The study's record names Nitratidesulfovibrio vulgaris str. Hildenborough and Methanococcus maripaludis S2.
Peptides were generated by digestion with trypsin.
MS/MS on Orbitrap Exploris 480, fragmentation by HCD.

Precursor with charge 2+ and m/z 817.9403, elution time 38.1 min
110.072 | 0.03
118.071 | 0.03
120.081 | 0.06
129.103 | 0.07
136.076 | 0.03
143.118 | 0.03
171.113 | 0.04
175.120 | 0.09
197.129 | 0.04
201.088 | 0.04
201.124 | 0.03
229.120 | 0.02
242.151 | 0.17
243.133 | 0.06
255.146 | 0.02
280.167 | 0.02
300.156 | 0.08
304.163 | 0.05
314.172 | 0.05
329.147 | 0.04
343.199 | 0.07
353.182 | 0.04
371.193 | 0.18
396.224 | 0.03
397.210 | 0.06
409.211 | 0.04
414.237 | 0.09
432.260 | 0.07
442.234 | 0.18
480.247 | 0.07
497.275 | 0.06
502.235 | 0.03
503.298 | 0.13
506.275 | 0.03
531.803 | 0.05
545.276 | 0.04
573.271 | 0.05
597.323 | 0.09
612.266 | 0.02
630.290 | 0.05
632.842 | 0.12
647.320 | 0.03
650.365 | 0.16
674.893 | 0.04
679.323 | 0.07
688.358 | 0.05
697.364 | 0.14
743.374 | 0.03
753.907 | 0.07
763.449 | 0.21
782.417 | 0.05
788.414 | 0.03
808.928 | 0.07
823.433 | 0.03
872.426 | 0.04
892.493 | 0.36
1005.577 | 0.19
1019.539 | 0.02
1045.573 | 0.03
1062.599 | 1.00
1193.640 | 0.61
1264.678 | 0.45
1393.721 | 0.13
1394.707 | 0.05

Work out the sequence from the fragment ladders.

Taking the precursor at m/z 817.9403 with its charge of 2+, we get a neutral mass of 1633.866 Da.

y ions: C-terminus first, starting mass water plus a proton (19.018):
y1 175.120: +156.102 = R
y2 304.163: +129.043 = E
y3 432.260: +128.097 = K
y4 503.298: +71.038 = A
y5 650.365: +147.067 = F
y6 763.449: +113.084 = L/I
y7 892.493: +129.044 = E
y8 1005.577: +113.084 = L/I
y9 1062.599: +57.022 = G
y10 1193.640: +131.041 = M
y11 1264.678: +71.038 = A
y12 1393.721: +129.043 = E
MH+ - last y ion: 241.15 = a gap consistent with L/I + Q

b ions: N-terminus first, starting mass one proton (1.007):
b(n) 242.151: +241.144 = a gap consistent with L/I + Q
b(n) 371.193: +129.042 = E
b(n) 442.234: +71.041 = A
b(n) 573.271: +131.037 = M
b(n) 630.290: +57.019 = G
b(n) 743.374: +113.084 = L/I
b(n) 872.426: +129.052 = E

The steps fix {241.144}EAMGLELFAKER, where a mass stands for residues that they leave open. L = Leu or Ile.

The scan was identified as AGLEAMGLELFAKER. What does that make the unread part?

241.144: AGL, 241.143 by calculation
Its calculated mass is 1633.850 Da, and the precursor gives 1633.866.

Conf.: 99%
Identified fragments: immonium F = 120.081, internal GL-CO = 143.118, internal GL = 171.113, y(1) = 175.120, internal EA = 201.088, b(3) = 242.151, internal LE = 243.133, internal GLE = 300.156, y(2) = 304.163, internal LEA = 314.172, a(4) = 343.199, b(4)-H2O = 353.182, b(4) = 371.193, a(5) = 414.237, y(3) = 432.260, b(5) = 442.234, y(4) = 503.298, y(9)^2 = 531.803, a(6) = 545.276, b(6) = 573.271, y(10)^2 = 597.323, b(7) = 630.290, y(11)^2 = 632.842, y(5) = 650.365, y(12)-H2O^2 = 688.358, y(12)^2 = 697.364, b(8) = 743.374, y(13)^2 = 753.907, y(6) = 763.449, y(14)^2 = 782.417, prec-H2O^2 = 808.928, b(9) = 872.426, y(7) = 892.493, y(8) = 1005.577, y(9)-NH3 = 1045.573, y(9) = 1062.599, y(10) = 1193.640, y(11) = 1264.678, y(12) = 1393.721